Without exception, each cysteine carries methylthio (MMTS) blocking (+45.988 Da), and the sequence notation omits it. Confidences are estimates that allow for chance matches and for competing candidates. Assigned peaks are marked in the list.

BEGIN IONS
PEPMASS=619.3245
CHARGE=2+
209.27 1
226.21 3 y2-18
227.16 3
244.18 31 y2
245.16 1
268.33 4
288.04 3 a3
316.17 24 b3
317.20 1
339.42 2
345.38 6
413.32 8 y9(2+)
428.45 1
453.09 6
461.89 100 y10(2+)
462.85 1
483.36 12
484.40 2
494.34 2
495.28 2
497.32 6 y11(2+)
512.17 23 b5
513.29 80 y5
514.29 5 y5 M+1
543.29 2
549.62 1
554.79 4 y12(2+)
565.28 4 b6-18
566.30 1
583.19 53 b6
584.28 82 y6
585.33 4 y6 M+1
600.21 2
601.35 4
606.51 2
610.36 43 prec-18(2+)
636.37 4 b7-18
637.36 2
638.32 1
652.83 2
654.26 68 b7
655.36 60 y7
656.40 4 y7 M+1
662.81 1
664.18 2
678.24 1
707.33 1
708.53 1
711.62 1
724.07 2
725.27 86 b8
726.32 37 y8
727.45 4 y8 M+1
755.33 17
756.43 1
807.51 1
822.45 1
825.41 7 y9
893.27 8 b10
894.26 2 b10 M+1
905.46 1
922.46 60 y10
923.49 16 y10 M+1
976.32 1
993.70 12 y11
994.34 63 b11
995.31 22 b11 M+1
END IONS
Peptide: (+42.01)-SDAPVAAAPATPK
Certainty: very strong, 99%
Modified residues: acetylation on the N-terminus
Elemental formula: C54H88N14O19
Theoretical neutral mass: 1236.6350 Da
Error: -0.5 ppm
Explained intensity: 91%
Cleavages seen: 10 of 12
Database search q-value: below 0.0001
Stretches of unproven order: P9-A10, P12-K13

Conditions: Species of origin: Bemisia tabaci. The sample: material: whole adult insects; medium: cotton seedlings. Proteolysis was carried out with trypsin. The instrument was LTQ Orbitrap Velos. MS2 resolution: low (0.5 m/z tolerance).